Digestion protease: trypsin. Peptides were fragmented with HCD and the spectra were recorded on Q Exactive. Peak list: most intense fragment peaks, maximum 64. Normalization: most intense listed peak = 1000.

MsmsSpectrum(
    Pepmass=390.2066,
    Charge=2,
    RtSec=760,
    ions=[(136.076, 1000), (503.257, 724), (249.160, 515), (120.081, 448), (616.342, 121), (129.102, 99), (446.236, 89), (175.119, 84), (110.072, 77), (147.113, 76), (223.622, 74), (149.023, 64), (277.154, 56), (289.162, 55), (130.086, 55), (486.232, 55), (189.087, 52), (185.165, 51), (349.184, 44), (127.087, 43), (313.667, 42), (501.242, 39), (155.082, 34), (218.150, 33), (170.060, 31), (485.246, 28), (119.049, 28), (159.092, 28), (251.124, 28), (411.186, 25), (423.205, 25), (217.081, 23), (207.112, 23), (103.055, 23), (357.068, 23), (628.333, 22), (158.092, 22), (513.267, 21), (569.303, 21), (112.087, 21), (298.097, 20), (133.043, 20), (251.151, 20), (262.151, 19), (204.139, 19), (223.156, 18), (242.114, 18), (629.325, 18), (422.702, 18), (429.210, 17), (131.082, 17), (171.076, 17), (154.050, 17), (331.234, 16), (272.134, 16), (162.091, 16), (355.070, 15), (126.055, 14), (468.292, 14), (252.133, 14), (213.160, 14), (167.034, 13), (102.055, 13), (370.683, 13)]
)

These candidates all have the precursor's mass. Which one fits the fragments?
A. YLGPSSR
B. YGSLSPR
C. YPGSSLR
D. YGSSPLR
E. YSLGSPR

A, which is YLGPSSR. Matched b and y ions: 9 for A, 2 for B, 2 for C, 2 for D and 2 for E.

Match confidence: 99%
Marked peaks: 136.076 is imm Y, 503.257 is y5, 249.160 is a2, 616.342 is y6, 446.236 is y4, 175.119 is y1, 223.622 is y4 2+, 277.154 is b2, 486.232 is y5-NH3, 349.184 is y3, 127.087 is internal GP-CO, 155.082 is internal GP, 485.246 is y5-H2O, 158.092 is y1-NH3, 112.087 is imm R-NH3, 262.151 is y2, 242.114 is internal GPS, 429.210 is y4-NH3, 252.133 is y5 2+